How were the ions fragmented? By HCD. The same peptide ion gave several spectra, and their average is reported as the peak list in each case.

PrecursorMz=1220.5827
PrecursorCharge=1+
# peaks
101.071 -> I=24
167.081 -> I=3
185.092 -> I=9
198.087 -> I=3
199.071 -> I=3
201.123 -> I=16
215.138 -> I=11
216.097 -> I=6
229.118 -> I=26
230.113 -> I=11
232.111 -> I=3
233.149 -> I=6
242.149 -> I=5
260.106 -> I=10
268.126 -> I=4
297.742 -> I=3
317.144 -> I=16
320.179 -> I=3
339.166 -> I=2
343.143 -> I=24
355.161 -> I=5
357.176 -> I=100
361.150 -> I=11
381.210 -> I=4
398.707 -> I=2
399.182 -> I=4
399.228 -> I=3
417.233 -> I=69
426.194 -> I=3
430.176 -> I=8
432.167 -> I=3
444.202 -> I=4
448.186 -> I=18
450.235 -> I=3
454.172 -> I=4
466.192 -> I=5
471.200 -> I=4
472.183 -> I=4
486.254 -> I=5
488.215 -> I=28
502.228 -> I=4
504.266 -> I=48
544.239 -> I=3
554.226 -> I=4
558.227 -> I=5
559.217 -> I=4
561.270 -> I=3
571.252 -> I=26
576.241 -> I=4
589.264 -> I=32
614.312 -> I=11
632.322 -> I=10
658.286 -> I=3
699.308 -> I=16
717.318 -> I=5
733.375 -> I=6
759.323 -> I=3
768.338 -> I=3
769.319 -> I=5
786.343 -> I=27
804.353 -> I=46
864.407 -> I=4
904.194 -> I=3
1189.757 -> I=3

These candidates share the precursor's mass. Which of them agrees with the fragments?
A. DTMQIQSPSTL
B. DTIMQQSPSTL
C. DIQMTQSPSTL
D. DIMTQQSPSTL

It's C: DIQMTQSPSTL. For the b and y ions, the match counts are 8 for A, 8 for B, 13 for C and 9 for D.

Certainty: very strong
What each peak is: y2 at 233.149, y3 at 320.179, y4 at 417.233, y5 at 504.266, y6 at 632.322, y7 at 733.375, y8 at 864.407, b2 at 229.118, b3 at 357.176, b4 at 488.215, b5 at 589.264, b6 at 717.318, b7 at 804.353, y2-H2O at 215.138, y4-H2O at 399.228, y5-H2O at 486.254, y6-H2O at 614.312, b5-H2O at 571.252, b6-H2O at 699.308, b7-H2O at 786.343, a2 at 201.123, a5 at 561.270, int(SP-H2O) at 167.081, int(SP) at 185.092, int(QS-H2O) at 198.087, int(QS) at 216.097, int(TQ) at 230.113, int(QM-CO) at 232.111, int(IQ) at 242.149, int(QM) at 260.106, int(TQS) at 317.144, int(QMT-H2O) at 343.143, int(QMT) at 361.150, int(MTQS) at 448.186, imm(Q) at 101.071